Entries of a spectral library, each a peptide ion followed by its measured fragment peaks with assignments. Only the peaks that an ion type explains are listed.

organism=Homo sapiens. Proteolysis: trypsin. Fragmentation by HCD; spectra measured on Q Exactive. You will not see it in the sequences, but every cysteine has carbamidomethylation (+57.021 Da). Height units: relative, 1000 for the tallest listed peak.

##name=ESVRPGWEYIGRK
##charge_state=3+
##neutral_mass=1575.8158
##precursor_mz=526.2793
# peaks
> 102.06 = 419 "a1"
> 129.10 = 529 "y1-H2O"
> 136.08 = 833 "imm(Y)"
> 147.11 = 162 "y1"
> 159.09 = 573 "imm(W)"
> 318.70 = 186 "y5++"
> 341.16 = 177 "internal PGW"
> 360.24 = 615 "y3"
> 454.24 = 515 "b4-H2O"
> 473.32 = 701 "y4"
> 553.29 = 136 "y9++"
> 608.31 = 443 "b6-H2O"
> 631.34 = 145 "y10++"
> 636.38 = 1000 "y5"
> 680.88 = 304 "y11++"
> 724.39 = 376 "y12++"
> 747.41 = 188 "y6-H2O"
> 765.43 = 351 "y6"
> 794.39 = 598 "b7-H2O"
> 812.40 = 185 "b7"
> 923.44 = 527 "b8-H2O"
> 941.44 = 374 "b8"
Chance of being right: 99%